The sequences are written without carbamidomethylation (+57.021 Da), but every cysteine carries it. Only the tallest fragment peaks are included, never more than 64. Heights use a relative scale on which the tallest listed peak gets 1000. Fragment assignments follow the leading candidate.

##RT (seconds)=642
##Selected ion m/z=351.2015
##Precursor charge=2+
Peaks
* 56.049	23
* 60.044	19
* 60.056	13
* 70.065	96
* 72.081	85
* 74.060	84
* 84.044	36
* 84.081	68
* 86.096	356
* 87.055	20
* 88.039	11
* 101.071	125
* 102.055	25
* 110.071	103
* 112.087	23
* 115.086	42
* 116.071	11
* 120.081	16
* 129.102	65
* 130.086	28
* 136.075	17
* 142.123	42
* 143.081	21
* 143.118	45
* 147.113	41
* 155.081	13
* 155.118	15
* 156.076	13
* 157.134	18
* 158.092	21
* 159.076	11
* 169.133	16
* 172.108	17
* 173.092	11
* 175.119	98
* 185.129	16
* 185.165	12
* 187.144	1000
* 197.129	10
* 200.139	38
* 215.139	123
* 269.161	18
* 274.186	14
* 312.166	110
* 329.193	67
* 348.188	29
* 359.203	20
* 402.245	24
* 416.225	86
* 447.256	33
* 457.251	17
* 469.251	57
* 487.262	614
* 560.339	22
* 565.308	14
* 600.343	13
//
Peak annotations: 175.119: y1+, 329.193: y3+, 416.225: y4+, 487.262: y5+, 600.343: y6+, 215.139: b2+, 158.092: y1-NH3+, 312.166: y3-NH3+, 469.251: y5-H2O+, 197.129: b2-H2O+, 74.060: a1+, 187.144: a2+, 155.081: internal PG, 157.134: internal IA-CO, 159.076: internal AS, 185.129: internal IA, 60.044: imm. S, 70.065: imm. P, 86.096: imm. L/I, 112.087: imm. R-NH3
Sequences that fit:
- TIASPGR, probability 0.99
Modifications: none
Elemental formula: C29H52N10O10
Precursor error: +2.4 ppm
Explained intensity: 71%
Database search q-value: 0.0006
Observed mass: 700.388 Da
Order taken from the database: P5-G6

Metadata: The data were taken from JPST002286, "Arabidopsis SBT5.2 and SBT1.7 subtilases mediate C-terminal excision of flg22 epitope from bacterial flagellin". Recorded for this sample: organism: Arabidopsis thaliana; strain: Columbia; material: leaf apoplastic fluid; genotype: wild type; extract: Lys-C/trypsin digest. Enzyme: trypsin. Which instrument and fragmentation? Q Exactive and HCD.